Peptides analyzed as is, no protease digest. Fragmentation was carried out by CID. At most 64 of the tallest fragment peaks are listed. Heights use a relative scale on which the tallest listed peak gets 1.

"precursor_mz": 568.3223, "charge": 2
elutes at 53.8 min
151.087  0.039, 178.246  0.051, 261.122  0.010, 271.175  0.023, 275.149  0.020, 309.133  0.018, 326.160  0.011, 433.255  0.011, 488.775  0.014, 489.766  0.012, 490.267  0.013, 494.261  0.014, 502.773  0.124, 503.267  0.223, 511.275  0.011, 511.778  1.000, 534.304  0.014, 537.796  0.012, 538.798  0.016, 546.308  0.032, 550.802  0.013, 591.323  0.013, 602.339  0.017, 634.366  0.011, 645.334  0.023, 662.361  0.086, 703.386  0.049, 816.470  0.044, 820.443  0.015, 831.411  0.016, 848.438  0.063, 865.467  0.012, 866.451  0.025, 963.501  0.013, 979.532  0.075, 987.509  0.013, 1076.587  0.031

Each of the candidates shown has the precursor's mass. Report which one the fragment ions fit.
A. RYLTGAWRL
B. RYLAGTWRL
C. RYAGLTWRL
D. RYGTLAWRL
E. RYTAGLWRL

RYLTGAWRL, labeled A.

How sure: very strong
Interpreted peaks: 271.18 (y2-NH3+), 433.26 (b3+), 490.27 (y8++), 494.26 (b8-NH3++), 502.77 (b8++), 534.30 (b4+), 591.32 (b5+), 602.34 (y5+), 634.37 (a6+), 645.33 (b6-NH3+), 662.36 (b6+), 703.39 (y6+), 816.47 (y7+), 820.44 (a7+), 831.41 (b7-NH3+), 848.44 (b7+), 979.53 (y8+), 987.51 (b8-NH3+)